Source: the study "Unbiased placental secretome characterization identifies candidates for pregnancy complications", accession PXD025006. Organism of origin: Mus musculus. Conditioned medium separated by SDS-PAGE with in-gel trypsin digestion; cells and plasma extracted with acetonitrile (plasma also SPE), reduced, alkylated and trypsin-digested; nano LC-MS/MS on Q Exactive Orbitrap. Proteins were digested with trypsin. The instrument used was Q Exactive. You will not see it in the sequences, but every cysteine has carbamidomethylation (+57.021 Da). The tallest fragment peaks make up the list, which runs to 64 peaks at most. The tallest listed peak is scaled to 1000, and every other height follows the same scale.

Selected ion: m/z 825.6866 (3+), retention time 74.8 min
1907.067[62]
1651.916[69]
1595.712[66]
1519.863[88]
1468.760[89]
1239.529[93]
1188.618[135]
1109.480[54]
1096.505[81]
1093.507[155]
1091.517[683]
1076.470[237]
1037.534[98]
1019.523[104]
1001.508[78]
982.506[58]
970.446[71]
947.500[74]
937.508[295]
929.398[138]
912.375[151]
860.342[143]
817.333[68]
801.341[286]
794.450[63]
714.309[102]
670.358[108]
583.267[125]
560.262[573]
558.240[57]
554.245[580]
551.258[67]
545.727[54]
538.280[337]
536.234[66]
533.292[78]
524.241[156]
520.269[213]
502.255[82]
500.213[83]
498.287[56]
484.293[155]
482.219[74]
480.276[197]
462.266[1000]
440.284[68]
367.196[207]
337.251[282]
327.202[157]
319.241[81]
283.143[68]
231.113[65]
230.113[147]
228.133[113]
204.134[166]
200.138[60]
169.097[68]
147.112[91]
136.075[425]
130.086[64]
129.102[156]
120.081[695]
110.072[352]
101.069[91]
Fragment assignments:
Q immonium 101.069
F immonium 120.081
y1-H2O 129.102
y1-NH3 130.086
Y immonium 136.075
y1 147.112
y2 204.134
y3 367.196
y4 482.219
y5 583.267
y6 714.309
y7 801.341
b8 860.342
y8-NH3 912.375
y8 929.398
y9 1076.470
y10 1239.529
Candidate sequences:
- DGPDM(+15.99)QSLFTQYFQSMTDYGK (good)
- DGP(+15.99)DMQSLFTQYFQSMTDYGK (speculative)
The doubt is over which residue is modified.
Mods: oxidation on M5; Elemental formula: C108H155N25O38S2; Precursor error: -1.1 ppm; Matched intensity: 30%; Cleavages seen: 11 of 20; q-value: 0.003; Source protein: Apolipoprotein A-II (Apoa2, P09813); Organism: Mus musculus; Measured neutral mass: 2474.038 Da; Specificity: one end was not made by the enzyme